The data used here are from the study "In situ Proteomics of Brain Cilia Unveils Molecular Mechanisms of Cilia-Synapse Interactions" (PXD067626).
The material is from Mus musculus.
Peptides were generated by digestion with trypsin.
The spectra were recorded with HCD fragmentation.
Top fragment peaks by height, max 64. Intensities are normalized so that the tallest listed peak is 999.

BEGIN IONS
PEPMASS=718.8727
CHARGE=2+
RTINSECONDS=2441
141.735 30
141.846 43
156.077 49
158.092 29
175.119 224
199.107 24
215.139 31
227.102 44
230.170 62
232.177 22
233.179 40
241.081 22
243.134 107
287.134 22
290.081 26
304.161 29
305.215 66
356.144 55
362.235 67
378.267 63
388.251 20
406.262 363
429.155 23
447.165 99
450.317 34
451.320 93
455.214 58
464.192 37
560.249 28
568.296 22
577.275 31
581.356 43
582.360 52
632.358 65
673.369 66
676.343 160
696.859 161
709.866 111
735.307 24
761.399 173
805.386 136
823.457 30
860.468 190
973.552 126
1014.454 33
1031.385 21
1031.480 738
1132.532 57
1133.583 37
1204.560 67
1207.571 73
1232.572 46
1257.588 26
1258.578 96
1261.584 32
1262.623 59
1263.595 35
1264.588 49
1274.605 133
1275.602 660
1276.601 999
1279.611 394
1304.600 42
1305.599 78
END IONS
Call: [+304.2071]-TPEEVIC[+57.0215]ER (99%)
Formula: C54[13C]7H102N14[15N]2O21S
Calculated mass: 1435.7302 Da
Explained intensity: 44%
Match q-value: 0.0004
Protein: Ankyrin repeat and LEM domain-containing protein 2 (Ankle2, Q6P1H6)
Position in protein: 456-464
Neutral mass: 1435.731 Da
Peak identities: 158.092: y1-NH3, 175.119: y1, 199.107: int. PE-CO, 227.102: int. PE, 287.134: y2-NH3, 290.081: int. C[+57.0215]E, 304.161: y2, 305.215: cleaved tag, 356.144: int. PEE, 378.267: a1, 406.262: b1, 447.165: y3-NH3, 455.214: int. PEEV, 464.192: y3, 560.249: y4-NH3, 568.296: int. PEEVI, 577.275: y4, 632.358: b3, 676.343: y5, 709.866: p-H2O++, 761.399: b4, 805.386: y6, 860.468: b5, 973.552: b6, 1014.454: y8-NH3, 1031.480: y8, 1133.583: b7, 1262.623: b8